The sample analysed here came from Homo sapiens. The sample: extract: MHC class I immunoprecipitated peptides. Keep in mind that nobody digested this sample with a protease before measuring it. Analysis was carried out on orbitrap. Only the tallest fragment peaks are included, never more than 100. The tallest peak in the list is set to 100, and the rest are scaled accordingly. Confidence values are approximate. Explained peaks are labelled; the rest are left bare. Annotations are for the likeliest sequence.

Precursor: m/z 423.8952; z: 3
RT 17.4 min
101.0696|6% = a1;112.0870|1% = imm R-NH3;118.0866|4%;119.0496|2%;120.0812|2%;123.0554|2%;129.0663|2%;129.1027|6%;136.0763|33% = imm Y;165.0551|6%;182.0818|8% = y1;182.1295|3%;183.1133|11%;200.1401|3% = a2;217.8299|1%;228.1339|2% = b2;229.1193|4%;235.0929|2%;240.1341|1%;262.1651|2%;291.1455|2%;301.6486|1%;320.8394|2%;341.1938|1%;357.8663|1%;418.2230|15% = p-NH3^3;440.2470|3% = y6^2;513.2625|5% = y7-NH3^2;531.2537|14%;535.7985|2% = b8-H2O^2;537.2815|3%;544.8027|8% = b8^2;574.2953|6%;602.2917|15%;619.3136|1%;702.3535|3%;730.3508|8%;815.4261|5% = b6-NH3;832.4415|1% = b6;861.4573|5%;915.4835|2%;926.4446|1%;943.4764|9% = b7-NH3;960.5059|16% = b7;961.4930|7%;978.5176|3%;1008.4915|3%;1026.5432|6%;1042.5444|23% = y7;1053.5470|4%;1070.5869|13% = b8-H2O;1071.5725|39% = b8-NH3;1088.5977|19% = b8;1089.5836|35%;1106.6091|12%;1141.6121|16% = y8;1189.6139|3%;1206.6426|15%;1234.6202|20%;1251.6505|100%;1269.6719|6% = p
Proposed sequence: QVYRERQKY [99%]
Modifications: none
Calculated mass: 1268.6626 Da
Error: +0.9 ppm
Cleavages seen: 6 of 8
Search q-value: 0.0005
Source protein: Homologous-pairing protein 2 homolog (PSMC3IP, Q9P2W1)
Residues: 161-169
Precursor neutral mass: 1268.664 Da
Order taken from the database: R4-R6